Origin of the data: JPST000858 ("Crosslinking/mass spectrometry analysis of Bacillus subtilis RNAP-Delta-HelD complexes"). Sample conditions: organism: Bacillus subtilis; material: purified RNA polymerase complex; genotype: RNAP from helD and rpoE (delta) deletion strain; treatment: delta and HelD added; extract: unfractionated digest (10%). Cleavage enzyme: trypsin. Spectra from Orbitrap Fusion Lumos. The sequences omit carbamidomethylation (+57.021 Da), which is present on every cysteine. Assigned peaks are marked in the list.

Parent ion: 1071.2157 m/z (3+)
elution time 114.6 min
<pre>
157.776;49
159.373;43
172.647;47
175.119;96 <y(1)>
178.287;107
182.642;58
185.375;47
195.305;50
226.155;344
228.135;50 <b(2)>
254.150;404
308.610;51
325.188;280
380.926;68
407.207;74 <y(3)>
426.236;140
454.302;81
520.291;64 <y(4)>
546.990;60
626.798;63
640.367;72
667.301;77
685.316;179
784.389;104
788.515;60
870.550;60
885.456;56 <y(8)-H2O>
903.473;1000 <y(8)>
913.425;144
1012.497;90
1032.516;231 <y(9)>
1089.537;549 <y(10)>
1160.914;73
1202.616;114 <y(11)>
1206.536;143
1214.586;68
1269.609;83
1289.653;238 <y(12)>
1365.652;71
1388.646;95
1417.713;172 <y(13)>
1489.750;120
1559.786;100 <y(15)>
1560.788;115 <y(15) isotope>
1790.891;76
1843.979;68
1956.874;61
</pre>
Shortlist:
1) NLATGNDVEVGEAVGIIAAQSIGEPGTQLTMR, probability 90%
Formula: C135H227N39O49S; Share of listed intensity explained: 45%; Bond coverage: 11 of 31; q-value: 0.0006